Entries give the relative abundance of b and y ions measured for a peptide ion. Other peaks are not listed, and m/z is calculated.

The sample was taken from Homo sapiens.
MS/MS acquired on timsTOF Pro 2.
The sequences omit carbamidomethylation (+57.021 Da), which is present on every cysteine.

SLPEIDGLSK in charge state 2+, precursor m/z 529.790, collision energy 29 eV
m/z 234.145 (18) (y2)
m/z 347.229 (10) (y3)
m/z 404.250 (19) (y4)
m/z 519.277 (13) (y5)
m/z 540.303 (3) (b5)
m/z 632.361 (28) (y6)
m/z 712.351 (12) (b7)
m/z 761.404 (52) (y7)
m/z 858.457 (100) (y8)
m/z 912.467 (11) (b9)

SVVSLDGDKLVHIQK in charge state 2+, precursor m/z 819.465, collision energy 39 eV
m/z 275.171 (99) (y2)
m/z 286.176 (63) (b3)
m/z 373.208 (38) (b4)
m/z 388.255 (25) (y3)
m/z 486.292 (42) (b5)
m/z 525.314 (100) (y4)
m/z 601.319 (82) (b6)
m/z 624.383 (43) (y5)
m/z 658.341 (25) (b7)
m/z 737.467 (47) (y6)
m/z 773.368 (19) (b8)
m/z 865.562 (64) (y7)
m/z 901.463 (37) (b9)
m/z 980.589 (39) (y8)
m/z 1014.547 (39) (b10)
m/z 1037.610 (74) (y9)
m/z 1113.615 (51) (b11)
m/z 1152.637 (35) (y10)
m/z 1250.674 (47) (b12)
m/z 1265.721 (18) (y11)
m/z 1352.753 (36) (y12)
m/z 1363.758 (32) (b13)
m/z 1451.822 (16) (y13)

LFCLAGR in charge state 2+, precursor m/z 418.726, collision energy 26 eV
m/z 261.160 (26) (b2)
m/z 303.178 (21) (y3)
m/z 534.274 (35) (b4)
m/z 576.292 (100) (y5)
m/z 723.361 (49) (y6)

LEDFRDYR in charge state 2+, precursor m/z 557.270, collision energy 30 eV
m/z 338.182 (54) (y2)
m/z 358.161 (6) (b3)
m/z 453.209 (10) (y3)
m/z 609.310 (10) (y4)
m/z 661.330 (20) (b5)
m/z 776.357 (100) (b6)
m/z 871.406 (24) (y6)
m/z 939.421 (6) (b7)
m/z 1000.448 (6) (y7)

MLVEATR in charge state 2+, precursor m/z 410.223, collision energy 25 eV
m/z 245.132 (83) (b2)
m/z 344.200 (62) (b3)
m/z 347.204 (100) (y3)
m/z 473.243 (43) (b4)
m/z 476.246 (45) (y4)
m/z 544.280 (20) (b5)
m/z 575.315 (41) (y5)
m/z 645.328 (45) (b6)

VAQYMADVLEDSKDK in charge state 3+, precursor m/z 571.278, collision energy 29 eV
m/z 299.171 (26) (b3)
m/z 361.172 (37) (y6(2+))
m/z 390.235 (54) (y3)
m/z 417.714 (36) (y7(2+))
m/z 462.235 (45) (b4)
m/z 467.248 (41) (y8(2+))
m/z 477.267 (58) (y4)
m/z 524.761 (45) (y9(2+))
m/z 560.280 (72) (y10(2+))
m/z 592.294 (33) (y5)
m/z 593.275 (14) (b5)
m/z 625.800 (37) (y11(2+))
m/z 664.312 (26) (b6)
m/z 707.332 (79) (y12(2+))
m/z 721.336 (100) (y6)
m/z 771.361 (32) (y13(2+))
m/z 779.339 (25) (b7)
m/z 806.880 (58) (y14(2+))
m/z 834.420 (51) (y7)
m/z 878.408 (37) (b8)
m/z 933.489 (54) (y8)
m/z 991.492 (6) (b9)
m/z 1048.516 (32) (y9)
m/z 1119.553 (43) (y10)
m/z 1120.534 (36) (b10)
m/z 1250.593 (32) (y11)
m/z 1413.657 (5) (y12)

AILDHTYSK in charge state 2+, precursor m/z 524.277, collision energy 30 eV
m/z 234.145 (13) (y2)
m/z 298.213 (27) (b3)
m/z 397.208 (22) (y3)
m/z 413.239 (13) (b4)
m/z 498.256 (17) (y4)
m/z 550.298 (10) (b5)
m/z 635.315 (73) (y5)
m/z 651.346 (14) (b6)
m/z 750.342 (94) (y6)
m/z 814.409 (13) (b7)
m/z 863.426 (100) (y7)
m/z 901.441 (16) (b8)
m/z 976.510 (18) (y8)

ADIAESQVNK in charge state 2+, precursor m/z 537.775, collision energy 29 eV
m/z 261.156 (3) (y2)
m/z 300.155 (6) (b3)
m/z 360.224 (4) (y3)
m/z 371.193 (6) (b4)
m/z 488.283 (9) (y4)
m/z 500.235 (2) (b5)
m/z 575.315 (14) (y5)
m/z 587.267 (3) (b6)
m/z 704.357 (49) (y6)
m/z 715.326 (4) (b7)
m/z 775.394 (100) (y7)
m/z 814.394 (3) (b8)
m/z 888.479 (15) (y8)
m/z 1003.505 (5) (y9)

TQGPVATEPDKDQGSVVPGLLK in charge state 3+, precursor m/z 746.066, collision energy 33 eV
m/z 230.114 (50) (b2)
m/z 260.197 (44) (y2)
m/z 287.135 (5) (b3)
m/z 373.281 (36) (y3)
m/z 384.188 (27) (b4)
m/z 430.302 (39) (y4)
m/z 483.256 (30) (b5)
m/z 527.355 (83) (y5)
m/z 554.293 (39) (b6)
m/z 620.296 (45) (b12(2+))
m/z 620.867 (47) (y12(2+))
m/z 626.424 (53) (y6)
m/z 655.341 (24) (b7)
m/z 678.380 (29) (y13(2+))
m/z 684.326 (62) (b13(2+))
m/z 725.492 (37) (y7)
m/z 726.906 (39) (y14(2+))
m/z 756.352 (34) (b15(2+))
m/z 784.384 (27) (b8)
m/z 791.428 (56) (y15(2+))
m/z 805.886 (23) (b16(2+))
m/z 812.524 (23) (y8)
m/z 841.952 (55) (y16(2+))
m/z 855.421 (50) (b17(2+))
m/z 869.545 (31) (y9)
m/z 877.470 (34) (y17(2+))
m/z 927.004 (31) (y18(2+))
m/z 932.458 (24) (b19(2+))
m/z 975.531 (31) (y19(2+))
m/z 996.463 (5) (b10)
m/z 997.604 (5) (y10)
m/z 1004.042 (100) (y20(2+))
m/z 1068.071 (24) (y21(2+))
m/z 1112.631 (19) (y11)
m/z 1124.558 (32) (b11)
m/z 1239.585 (12) (b12)
m/z 1240.726 (20) (y12)

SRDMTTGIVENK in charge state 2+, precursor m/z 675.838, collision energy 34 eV
m/z 261.156 (50) (y2)
m/z 390.198 (42) (y3)
m/z 489.267 (42) (y4)
m/z 591.255 (16) (b5)
m/z 602.351 (15) (y5)
m/z 659.372 (9) (y6)
m/z 692.303 (21) (b6)
m/z 749.325 (28) (b7)
m/z 861.468 (22) (y8)
m/z 862.409 (100) (b8)
m/z 961.477 (23) (b9)
m/z 992.508 (47) (y9)
m/z 1090.520 (38) (b10)
m/z 1204.563 (30) (b11)

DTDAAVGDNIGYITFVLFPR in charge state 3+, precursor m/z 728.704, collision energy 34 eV
m/z 272.172 (63) (y2)
m/z 332.109 (54) (b3)
m/z 403.146 (63) (b4)
m/z 419.240 (50) (y3)
m/z 440.258 (46) (y7(2+))
m/z 474.183 (100) (b5)
m/z 532.324 (56) (y4)
m/z 573.251 (34) (b6)
m/z 630.273 (7) (b7)
m/z 631.393 (25) (y5)
m/z 720.406 (50) (y12(2+))
m/z 745.300 (17) (b8)
m/z 778.461 (62) (y6)
m/z 855.964 (46) (y15(2+))
m/z 859.343 (89) (b9)
m/z 879.509 (46) (y7)
m/z 891.483 (77) (y16(2+))
m/z 927.001 (36) (y17(2+))
m/z 972.427 (38) (b10)
m/z 992.593 (23) (y8)
m/z 1029.448 (49) (b11)
m/z 1155.656 (8) (y9)
m/z 1192.512 (43) (b12)
m/z 1212.678 (23) (y10)
m/z 1305.596 (56) (b13)